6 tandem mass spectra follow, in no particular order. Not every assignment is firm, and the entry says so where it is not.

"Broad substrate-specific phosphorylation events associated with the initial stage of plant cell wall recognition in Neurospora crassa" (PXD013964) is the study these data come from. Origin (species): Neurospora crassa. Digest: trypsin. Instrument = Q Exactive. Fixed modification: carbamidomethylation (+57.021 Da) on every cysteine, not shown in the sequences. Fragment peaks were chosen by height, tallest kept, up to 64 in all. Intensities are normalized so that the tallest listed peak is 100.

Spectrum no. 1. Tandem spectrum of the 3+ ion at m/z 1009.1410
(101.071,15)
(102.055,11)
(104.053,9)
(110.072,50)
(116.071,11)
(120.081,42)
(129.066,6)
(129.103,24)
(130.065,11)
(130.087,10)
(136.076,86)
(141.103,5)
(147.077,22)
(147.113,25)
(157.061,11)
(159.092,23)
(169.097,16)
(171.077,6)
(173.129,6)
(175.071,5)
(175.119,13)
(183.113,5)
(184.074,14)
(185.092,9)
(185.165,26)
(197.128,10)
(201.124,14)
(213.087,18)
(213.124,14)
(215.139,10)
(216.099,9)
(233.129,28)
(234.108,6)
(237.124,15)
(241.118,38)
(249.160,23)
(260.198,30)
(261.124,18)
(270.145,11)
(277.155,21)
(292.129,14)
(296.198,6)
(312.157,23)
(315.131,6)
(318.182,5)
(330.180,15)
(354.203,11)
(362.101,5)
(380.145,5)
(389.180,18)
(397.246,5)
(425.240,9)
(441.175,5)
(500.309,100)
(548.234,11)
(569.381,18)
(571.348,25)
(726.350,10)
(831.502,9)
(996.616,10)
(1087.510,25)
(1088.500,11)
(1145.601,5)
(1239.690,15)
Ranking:
1. LYIEQHSTDPATYDMDAQDFLAPE[Methyl]IK	0.40
Peak assignments:
(101.071,15) [imm. Q]
(102.055,11) [imm. E]
(104.053,9) [imm. M]
(110.072,50) [imm. H]
(116.071,11) [unknown]
(120.081,42) [imm. F]
(129.066,6) [unknown]
(129.103,24) [y1-H2O]
(130.065,11) [unknown]
(130.087,10) [y1-NH3]
(136.076,86) [imm. Y]
(141.103,5) [int. PA-CO]
(147.077,22) [unknown]
(147.113,25) [y1]
(157.061,11) [unknown]
(159.092,23) [unknown]
(169.097,16) [int. PA]
(171.077,6) [unknown]
(173.129,6) [unknown]
(175.071,5) [unknown]
(175.119,13) [unknown]
(183.113,5) [unknown]
(184.074,14) [unknown]
(185.092,9) [int. DP-CO]
(185.165,26) [unknown]
(197.128,10) [unknown]
(201.124,14) [unknown]
(213.087,18) [int. DP]
(213.124,14) [int. PE[Methyl]-CO]
(215.139,10) [unknown]
(216.099,9) [unknown]
(233.129,28) [unknown]
(234.108,6) [unknown]
(237.124,15) [unknown]
(241.118,38) [int. PE[Methyl]]
(249.160,23) [a2]
(260.198,30) [y2]
(261.124,18) [unknown]
(270.145,11) [int. PAT]
(277.155,21) [b2]
(292.129,14) [unknown]
(296.198,6) [unknown]
(312.157,23) [int. APE[Methyl]]
(315.131,6) [int. DAQ]
(318.182,5) [unknown]
(330.180,15) [unknown]
(354.203,11) [int. PE[Methyl]I]
(362.101,5) [int. DMD]
(380.145,5) [int. TYD]
(389.180,18) [unknown]
(397.246,5) [unknown]
(425.240,9) [int. LAPE[Methyl]]
(441.175,5) [int. HSTD]
(500.309,100) [y4]
(548.234,11) [int. PATYD]
(569.381,18) [unknown]
(571.348,25) [y5]
(726.350,10) [unknown]
(831.502,9) [y7]
(996.616,10) [unknown]
(1087.510,25) [b9]
(1088.500,11) [unknown]
(1145.601,5) [unknown]
(1239.690,15) [unknown]

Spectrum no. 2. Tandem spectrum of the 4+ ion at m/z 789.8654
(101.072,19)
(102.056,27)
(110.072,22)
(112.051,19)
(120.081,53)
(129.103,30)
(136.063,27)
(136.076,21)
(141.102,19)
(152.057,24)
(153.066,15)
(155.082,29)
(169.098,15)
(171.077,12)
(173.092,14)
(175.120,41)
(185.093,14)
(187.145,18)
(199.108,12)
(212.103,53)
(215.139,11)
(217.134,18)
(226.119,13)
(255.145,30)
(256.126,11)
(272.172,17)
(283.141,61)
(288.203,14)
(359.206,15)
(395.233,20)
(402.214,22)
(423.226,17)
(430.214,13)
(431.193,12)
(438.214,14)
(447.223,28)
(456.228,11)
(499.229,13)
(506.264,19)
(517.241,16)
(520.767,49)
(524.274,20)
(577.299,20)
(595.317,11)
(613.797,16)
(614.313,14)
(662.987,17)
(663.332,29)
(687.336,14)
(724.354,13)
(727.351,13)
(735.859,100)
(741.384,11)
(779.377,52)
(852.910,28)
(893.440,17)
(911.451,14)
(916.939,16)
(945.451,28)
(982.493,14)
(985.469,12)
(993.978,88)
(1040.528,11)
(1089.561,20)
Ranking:
1. QPTITAESTAAPGGAFSPFGEPS[Phospho]GSGSRAPSR isolated at M+1	0.35
2. QPTITAESTAAPGGAFSPFGEPSGSGS[Phospho]RAPSR isolated at M+1	0.25
3. QPTITAESTAAPGGAFSPFGEPSGS[Phospho]GSRAPSR isolated at M+1	0.20
Peak assignments under the best match:
(101.072,19) [a1]
(102.056,27) [imm. E]
(110.072,22) [unknown]
(112.051,19) [unknown]
(120.081,53) [imm. F]
(129.103,30) [unknown]
(136.063,27) [unknown]
(136.076,21) [unknown]
(141.102,19) [int. AP-CO]
(152.057,24) [unknown]
(153.066,15) [unknown]
(155.082,29) [int. PG]
(169.098,15) [int. AP]
(171.077,12) [unknown]
(173.092,14) [int. TA]
(175.120,41) [y1]
(185.093,14) [int. SP]
(187.145,18) [int. TI-CO]
(199.108,12) [int. PT]
(212.103,53) [int. PGG]
(215.139,11) [int. TI]
(217.134,18) [unknown]
(226.119,13) [b2]
(255.145,30) [unknown]
(256.126,11) [unknown]
(272.172,17) [unknown]
(283.141,61) [int. APGG]
(288.203,14) [unknown]
(359.206,15) [y3]
(395.233,20) [unknown]
(402.214,22) [unknown]
(423.226,17) [b4-NH3]
(430.214,13) [unknown]
(431.193,12) [int. PFGE]
(438.214,14) [unknown]
(447.223,28) [unknown]
(456.228,11) [unknown]
(499.229,13) [unknown]
(506.264,19) [unknown]
(517.241,16) [int. PGGAFS]
(520.767,49) [y11-H3PO4^2]
(524.274,20) [b5-NH3]
(577.299,20) [unknown]
(595.317,11) [b6-NH3]
(613.797,16) [y13-H3PO4^2]
(614.313,14) [unknown]
(662.987,17) [unknown]
(663.332,29) [unknown]
(687.336,14) [y14-H3PO4^2]
(724.354,13) [b7-NH3]
(727.351,13) [unknown]
(735.859,100) [y15-H3PO4^2]
(741.384,11) [b7]
(779.377,52) [y16-H3PO4^2]
(852.910,28) [y17-H3PO4^2]
(893.440,17) [unknown]
(911.451,14) [b9-H2O]
(916.939,16) [y19-H3PO4^2]
(945.451,28) [y20-H3PO4^2]
(982.493,14) [b10-H2O]
(985.469,12) [unknown]
(993.978,88) [y21-H3PO4^2]
(1040.528,11) [y11-H3PO4]
(1089.561,20) [unknown]

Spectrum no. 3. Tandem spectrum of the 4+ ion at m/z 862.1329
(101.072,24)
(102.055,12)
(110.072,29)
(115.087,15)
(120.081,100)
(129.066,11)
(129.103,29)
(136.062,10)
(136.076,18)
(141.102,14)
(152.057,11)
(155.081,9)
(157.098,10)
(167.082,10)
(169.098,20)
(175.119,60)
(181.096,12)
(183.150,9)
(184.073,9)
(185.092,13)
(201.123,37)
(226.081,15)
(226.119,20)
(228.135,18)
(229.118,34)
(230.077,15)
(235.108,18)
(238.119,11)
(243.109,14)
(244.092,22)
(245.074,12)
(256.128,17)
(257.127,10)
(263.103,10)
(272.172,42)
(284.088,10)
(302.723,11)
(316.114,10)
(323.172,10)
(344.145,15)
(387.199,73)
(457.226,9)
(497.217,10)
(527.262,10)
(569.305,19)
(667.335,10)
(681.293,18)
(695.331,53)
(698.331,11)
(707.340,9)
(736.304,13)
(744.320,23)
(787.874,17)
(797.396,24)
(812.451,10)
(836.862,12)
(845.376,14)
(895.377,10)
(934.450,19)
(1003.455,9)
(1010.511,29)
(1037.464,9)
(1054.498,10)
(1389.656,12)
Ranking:
1. GGQQNNVENLLDIDFDGGAPASAEHGGGVGT[Phospho]PDR isolated at M+1	0.90
Molecular formula: C139H215N44O57P
Peak assignments:
(101.072,24) [imm. Q]
(102.055,12) [imm. E]
(110.072,29) [imm. H]
(115.087,15) [unknown]
(120.081,100) [imm. F]
(129.066,11) [int. GA]
(129.103,29) [int. GV-CO]
(136.062,10) [unknown]
(136.076,18) [unknown]
(141.102,14) [int. AP-CO]
(152.057,11) [unknown]
(155.081,9) [unknown]
(157.098,10) [int. GV]
(167.082,10) [unknown]
(169.098,20) [int. AP]
(175.119,60) [y1]
(181.096,12) [unknown]
(183.150,9) [unknown]
(184.073,9) [unknown]
(185.092,13) [unknown]
(201.123,37) [int. VE-CO]
(226.081,15) [b3-NH3]
(226.119,20) [int. GAP]
(228.135,18) [int. NL]
(229.118,34) [int. VE]
(230.077,15) [int. DGG]
(235.108,18) [int. DF-CO]
(238.119,11) [int. PAS-H2O]
(243.109,14) [b3]
(244.092,22) [int. EN]
(245.074,12) [unknown]
(256.128,17) [int. PAS]
(257.127,10) [int. QQ]
(263.103,10) [int. DF]
(272.172,42) [unknown]
(284.088,10) [unknown]
(302.723,11) [unknown]
(316.114,10) [unknown]
(323.172,10) [unknown]
(344.145,15) [int. DID]
(387.199,73) [y3]
(457.226,9) [unknown]
(497.217,10) [unknown]
(527.262,10) [y5-H3PO4]
(569.305,19) [unknown]
(667.335,10) [unknown]
(681.293,18) [b7-NH3]
(695.331,53) [y15-H3PO4^2]
(698.331,11) [b7]
(707.340,9) [unknown]
(736.304,13) [unknown]
(744.320,23) [y15^2]
(787.874,17) [y18-H3PO4^2]
(797.396,24) [y9-H3PO4]
(812.451,10) [unknown]
(836.862,12) [y18^2]
(845.376,14) [y19-H3PO4^2]
(895.377,10) [y9]
(934.450,19) [y10-H3PO4]
(1003.455,9) [unknown]
(1010.511,29) [unknown]
(1037.464,9) [b10-NH3]
(1054.498,10) [b10]
(1389.656,12) [y15-H3PO4]

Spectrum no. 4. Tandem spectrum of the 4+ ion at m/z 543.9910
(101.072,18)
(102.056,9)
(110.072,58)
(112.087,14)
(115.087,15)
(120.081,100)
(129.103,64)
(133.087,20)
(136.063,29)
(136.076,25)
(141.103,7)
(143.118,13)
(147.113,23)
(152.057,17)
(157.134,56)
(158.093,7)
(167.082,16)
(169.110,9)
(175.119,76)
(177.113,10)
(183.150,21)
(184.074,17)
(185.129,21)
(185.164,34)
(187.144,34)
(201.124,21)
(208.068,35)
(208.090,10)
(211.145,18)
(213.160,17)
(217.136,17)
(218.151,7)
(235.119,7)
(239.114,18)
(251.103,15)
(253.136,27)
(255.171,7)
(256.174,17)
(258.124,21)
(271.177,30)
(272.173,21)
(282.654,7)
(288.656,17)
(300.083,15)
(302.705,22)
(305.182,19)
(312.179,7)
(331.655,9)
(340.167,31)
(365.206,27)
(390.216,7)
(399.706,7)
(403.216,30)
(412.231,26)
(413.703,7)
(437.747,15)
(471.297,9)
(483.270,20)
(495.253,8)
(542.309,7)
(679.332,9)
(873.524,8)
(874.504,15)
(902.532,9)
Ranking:
1. RAHAQDFFEPS[Phospho]PKAPS[Phospho]AR isolated at M+1	0.60
Peak assignments:
(101.072,18) [imm. Q]
(102.056,9) [imm. E]
(110.072,58) [imm. H]
(112.087,14) [imm. R-NH3]
(115.087,15) [unknown]
(120.081,100) [imm. F]
(129.103,64) [unknown]
(133.087,20) [unknown]
(136.063,29) [unknown]
(136.076,25) [unknown]
(141.103,7) [unknown]
(143.118,13) [unknown]
(147.113,23) [unknown]
(152.057,17) [unknown]
(157.134,56) [unknown]
(158.093,7) [y1-NH3]
(167.082,16) [unknown]
(169.110,9) [unknown]
(175.119,76) [y1]
(177.113,10) [unknown]
(183.150,21) [unknown]
(184.074,17) [unknown]
(185.129,21) [unknown]
(185.164,34) [unknown]
(187.144,34) [unknown]
(201.124,21) [unknown]
(208.068,35) [unknown]
(208.090,10) [unknown]
(211.145,18) [unknown]
(213.160,17) [unknown]
(217.136,17) [unknown]
(218.151,7) [unknown]
(235.119,7) [unknown]
(239.114,18) [unknown]
(251.103,15) [unknown]
(253.136,27) [unknown]
(255.171,7) [unknown]
(256.174,17) [unknown]
(258.124,21) [unknown]
(271.177,30) [unknown]
(272.173,21) [unknown]
(282.654,7) [b5^2]
(288.656,17) [unknown]
(300.083,15) [unknown]
(302.705,22) [unknown]
(305.182,19) [unknown]
(312.179,7) [unknown]
(331.655,9) [b6-NH3^2]
(340.167,31) [b6^2]
(365.206,27) [b3]
(390.216,7) [unknown]
(399.706,7) [unknown]
(403.216,30) [unknown]
(412.231,26) [y4-H3PO4]
(413.703,7) [b7^2]
(437.747,15) [unknown]
(471.297,9) [unknown]
(483.270,20) [y5-H3PO4]
(495.253,8) [unknown]
(542.309,7) [unknown]
(679.332,9) [b6]
(873.524,8) [unknown]
(874.504,15) [unknown]
(902.532,9) [unknown]

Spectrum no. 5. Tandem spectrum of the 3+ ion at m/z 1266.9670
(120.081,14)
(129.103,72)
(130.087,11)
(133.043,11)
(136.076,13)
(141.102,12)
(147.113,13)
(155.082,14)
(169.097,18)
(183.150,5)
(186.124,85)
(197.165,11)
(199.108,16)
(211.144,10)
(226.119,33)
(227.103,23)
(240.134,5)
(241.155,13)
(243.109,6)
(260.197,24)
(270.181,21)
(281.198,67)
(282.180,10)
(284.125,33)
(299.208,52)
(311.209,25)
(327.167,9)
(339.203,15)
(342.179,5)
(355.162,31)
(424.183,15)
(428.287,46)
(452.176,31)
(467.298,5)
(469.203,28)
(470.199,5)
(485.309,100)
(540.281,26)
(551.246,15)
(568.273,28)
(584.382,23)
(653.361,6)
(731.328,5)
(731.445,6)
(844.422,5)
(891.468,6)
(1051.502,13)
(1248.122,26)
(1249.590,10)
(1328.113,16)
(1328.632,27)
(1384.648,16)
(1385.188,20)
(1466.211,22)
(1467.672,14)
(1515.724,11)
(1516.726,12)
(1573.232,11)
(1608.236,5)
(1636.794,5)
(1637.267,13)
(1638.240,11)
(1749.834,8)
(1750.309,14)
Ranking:
1. GKLPEGANVYLCPATLRPETMYGQVCCFVGPALK isolated at M+2	0.95
Molecular formula: C168H266N44O48S4
Peak assignments:
(120.081,14) [imm. F]
(129.103,72) [y1-H2O]
(130.087,11) [y1-NH3]
(133.043,11) [imm. C(cam)]
(136.076,13) [imm. Y]
(141.102,12) [b3-H2O^2]
(147.113,13) [y1]
(155.082,14) [int. GP]
(169.097,18) [b2-NH3]
(183.150,5) [int. LP-CO]
(186.124,85) [b2]
(197.165,11) [unknown]
(199.108,16) [int. PE-CO]
(211.144,10) [int. LP]
(226.119,33) [int. GPA]
(227.103,23) [int. PE]
(240.134,5) [unknown]
(241.155,13) [unknown]
(243.109,6) [int. GAN]
(260.197,24) [y2]
(270.181,21) [unknown]
(281.198,67) [b3-H2O]
(282.180,10) [b3-NH3]
(284.125,33) [int. PEG]
(299.208,52) [b3]
(311.209,25) [unknown]
(327.167,9) [unknown]
(339.203,15) [int. GPAL]
(342.179,5) [int. GANV]
(355.162,31) [int. PEGA]
(424.183,15) [unknown]
(428.287,46) [y4]
(452.176,31) [unknown]
(467.298,5) [unknown]
(469.203,28) [int. PEGAN]
(470.199,5) [unknown]
(485.309,100) [y5]
(540.281,26) [unknown]
(551.246,15) [unknown]
(568.273,28) [int. PEGANV]
(584.382,23) [y6]
(653.361,6) [b7]
(731.328,5) [unknown]
(731.445,6) [y7]
(844.422,5) [unknown]
(891.468,6) [y8]
(1051.502,13) [y9]
(1248.122,26) [y22^2]
(1249.590,10) [unknown]
(1328.113,16) [y23^2]
(1328.632,27) [unknown]
(1384.648,16) [unknown]
(1385.188,20) [unknown]
(1466.211,22) [y25^2]
(1467.672,14) [unknown]
(1515.724,11) [y26^2]
(1516.726,12) [unknown]
(1573.232,11) [unknown]
(1608.236,5) [unknown]
(1636.794,5) [y29^2]
(1637.267,13) [unknown]
(1638.240,11) [unknown]
(1749.834,8) [y31^2]
(1750.309,14) [unknown]

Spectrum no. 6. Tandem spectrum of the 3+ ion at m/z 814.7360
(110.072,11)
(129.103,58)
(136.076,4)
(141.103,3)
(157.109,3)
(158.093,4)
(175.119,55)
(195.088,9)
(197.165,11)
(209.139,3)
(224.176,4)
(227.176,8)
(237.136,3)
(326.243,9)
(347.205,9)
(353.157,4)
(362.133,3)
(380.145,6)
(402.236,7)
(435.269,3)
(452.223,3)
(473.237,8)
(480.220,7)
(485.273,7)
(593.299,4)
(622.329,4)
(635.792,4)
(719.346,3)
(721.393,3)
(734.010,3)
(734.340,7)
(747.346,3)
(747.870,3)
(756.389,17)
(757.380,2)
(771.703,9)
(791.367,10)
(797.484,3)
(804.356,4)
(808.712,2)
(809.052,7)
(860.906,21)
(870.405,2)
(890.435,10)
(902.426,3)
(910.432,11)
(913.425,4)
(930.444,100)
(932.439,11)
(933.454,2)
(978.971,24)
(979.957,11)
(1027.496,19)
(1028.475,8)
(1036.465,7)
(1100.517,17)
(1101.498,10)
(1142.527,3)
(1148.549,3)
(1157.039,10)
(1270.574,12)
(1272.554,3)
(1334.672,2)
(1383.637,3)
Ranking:
1. KLGADHVINYREDPNWGETAR isolated at M+1	0.99
Molecular formula: C106H161N33O34
Peak assignments:
(110.072,11) [imm. H]
(129.103,58) [unknown]
(136.076,4) [imm. Y]
(141.103,3) [b3-H2O^2]
(157.109,3) [y1-H2O]
(158.093,4) [y1-NH3]
(175.119,55) [y1]
(195.088,9) [unknown]
(197.165,11) [unknown]
(209.139,3) [int. HV-CO]
(224.176,4) [b2-H2O]
(227.176,8) [unknown]
(237.136,3) [int. HV]
(326.243,9) [unknown]
(347.205,9) [y3]
(353.157,4) [unknown]
(362.133,3) [unknown]
(380.145,6) [unknown]
(402.236,7) [unknown]
(435.269,3) [unknown]
(452.223,3) [unknown]
(473.237,8) [unknown]
(480.220,7) [unknown]
(485.273,7) [b5]
(593.299,4) [unknown]
(622.329,4) [b6]
(635.792,4) [unknown]
(719.346,3) [y6]
(721.393,3) [b7]
(734.010,3) [y19^3]
(734.340,7) [y19^3+i]
(747.346,3) [y12^2]
(747.870,3) [b13-NH3^2]
(756.389,17) [b13^2]
(757.380,2) [unknown]
(771.703,9) [y20^3]
(791.367,10) [unknown]
(797.484,3) [unknown]
(804.356,4) [y13^2]
(808.712,2) [precursor-NH3^3]
(809.052,7) [precursor-NH3^3+i]
(860.906,21) [y14^2]
(870.405,2) [unknown]
(890.435,10) [unknown]
(902.426,3) [unknown]
(910.432,11) [y15^2]
(913.425,4) [y8-NH3]
(930.444,100) [y8]
(932.439,11) [unknown]
(933.454,2) [unknown]
(978.971,24) [y16^2]
(979.957,11) [unknown]
(1027.496,19) [y17-H2O^2]
(1028.475,8) [unknown]
(1036.465,7) [y17^2]
(1100.517,17) [y19^2]
(1101.498,10) [unknown]
(1142.527,3) [unknown]
(1148.549,3) [y20-NH3^2]
(1157.039,10) [y20^2]
(1270.574,12) [unknown]
(1272.554,3) [unknown]
(1334.672,2) [unknown]
(1383.637,3) [unknown]